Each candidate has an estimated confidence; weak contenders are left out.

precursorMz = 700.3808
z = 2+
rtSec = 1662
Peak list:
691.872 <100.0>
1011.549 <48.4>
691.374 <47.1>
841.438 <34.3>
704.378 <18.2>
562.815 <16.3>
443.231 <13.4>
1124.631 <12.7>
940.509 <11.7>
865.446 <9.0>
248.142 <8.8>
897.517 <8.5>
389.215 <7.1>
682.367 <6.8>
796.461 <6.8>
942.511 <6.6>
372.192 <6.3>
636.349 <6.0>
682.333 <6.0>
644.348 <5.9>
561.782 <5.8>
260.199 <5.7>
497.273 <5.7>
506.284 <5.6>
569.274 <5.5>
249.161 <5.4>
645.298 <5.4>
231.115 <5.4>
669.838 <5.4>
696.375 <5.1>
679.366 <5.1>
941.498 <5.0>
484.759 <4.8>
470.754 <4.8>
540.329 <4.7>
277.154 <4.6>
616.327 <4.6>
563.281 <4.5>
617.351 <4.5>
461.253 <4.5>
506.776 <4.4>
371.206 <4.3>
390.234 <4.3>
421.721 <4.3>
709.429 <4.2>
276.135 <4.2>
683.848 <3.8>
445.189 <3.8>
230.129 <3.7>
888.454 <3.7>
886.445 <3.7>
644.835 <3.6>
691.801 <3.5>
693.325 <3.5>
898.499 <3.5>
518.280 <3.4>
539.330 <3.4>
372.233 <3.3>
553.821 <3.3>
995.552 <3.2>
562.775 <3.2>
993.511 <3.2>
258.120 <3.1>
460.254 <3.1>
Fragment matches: a(2)+ 248.142; b(2)-H2O+ 258.120; y(2)+ 260.199; b(2)+ 276.135; b(3)-H2O+ 371.206; b(3)-NH3+ 372.192; b(3)+ 389.215; b(4)-NH3+ 443.231; int. SVEE 445.189; b(4)+ 460.254; y(8)++ 470.754; y(9)-H2O++ 497.273; y(9)++ 506.284; y(4)+ 518.280; y(10)-H2O++ 553.821; b(10)-H2O++ 561.782; y(10)++ 562.815; y(5)+ 617.351; y(11)++ 636.349; b(6)-NH3+ 679.366; p-H2O++ 691.374; p-NH3++ 691.872; b(6)+ 696.375; y(6)+ 704.378; y(7)+ 841.438; b(8)-NH3+ 865.446; y(8)+ 940.509; b(9)-H2O+ 993.511; y(9)+ 1011.549; y(10)+ 1124.631
Call: QFIAVHSVEELK [99%]
Theoretical neutral mass: 1398.7507 Da
Mass error: -2.6 ppm
Share of listed intensity explained: 72%
Cleavages seen: 9 of 11
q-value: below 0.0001
Residues the ladder does not order: L11-K12

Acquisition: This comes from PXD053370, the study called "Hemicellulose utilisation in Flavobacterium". The sample was sourced from Flavobacterium sp. F52. Experimental condition: strain: DSM2064 (UW101); material: whole cells; medium: minimal A medium with xyloglucan. Digestion protease: trypsin. The data come from Orbitrap Fusion.